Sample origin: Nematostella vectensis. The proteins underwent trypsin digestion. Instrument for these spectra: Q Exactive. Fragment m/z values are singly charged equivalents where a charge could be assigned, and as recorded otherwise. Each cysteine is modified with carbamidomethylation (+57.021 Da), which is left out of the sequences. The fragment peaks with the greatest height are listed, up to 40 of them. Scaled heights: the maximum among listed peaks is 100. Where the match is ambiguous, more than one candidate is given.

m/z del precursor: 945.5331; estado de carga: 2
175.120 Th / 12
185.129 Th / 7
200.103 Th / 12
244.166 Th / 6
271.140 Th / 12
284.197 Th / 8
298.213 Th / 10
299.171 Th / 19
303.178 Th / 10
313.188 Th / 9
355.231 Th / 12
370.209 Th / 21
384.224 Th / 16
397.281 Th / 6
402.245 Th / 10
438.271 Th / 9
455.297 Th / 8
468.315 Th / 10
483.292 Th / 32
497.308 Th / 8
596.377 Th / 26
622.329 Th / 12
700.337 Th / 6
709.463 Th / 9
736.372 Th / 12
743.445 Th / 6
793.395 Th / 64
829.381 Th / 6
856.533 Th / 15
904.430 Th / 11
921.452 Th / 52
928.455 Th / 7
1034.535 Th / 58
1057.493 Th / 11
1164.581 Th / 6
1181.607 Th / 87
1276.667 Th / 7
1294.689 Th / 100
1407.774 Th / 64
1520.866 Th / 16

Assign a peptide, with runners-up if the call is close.
VAQALILFLQGNGYVQR
Chance of being right: 0.99

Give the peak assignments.
175.120 -> y1, 303.178 -> y2, 402.245 -> y3, 622.329 -> y5, 736.372 -> y6, 793.395 -> y7, 921.452 -> y8, 1034.535 -> y9, 1181.607 -> y10, 1294.689 -> y11, 1407.774 -> y12, 1520.866 -> y13, 299.171 -> b3, 370.209 -> b4, 483.292 -> b5, 596.377 -> b6, 709.463 -> b7, 856.533 -> b8, 904.430 -> y8-NH3, 1164.581 -> y10-NH3, 455.297 -> a5, 185.129 -> internal AL, 200.103 -> internal AQ, 271.140 -> internal AQA, 298.213 -> internal ALI, 313.188 -> internal QAL, 384.224 -> internal AQAL

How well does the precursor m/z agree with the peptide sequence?
A theoretical m/z of 945.5334 puts the error at -0.4 ppm.

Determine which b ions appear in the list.
b3, b4, b5, b6, b7 and b8.

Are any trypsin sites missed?
No missed cleavages.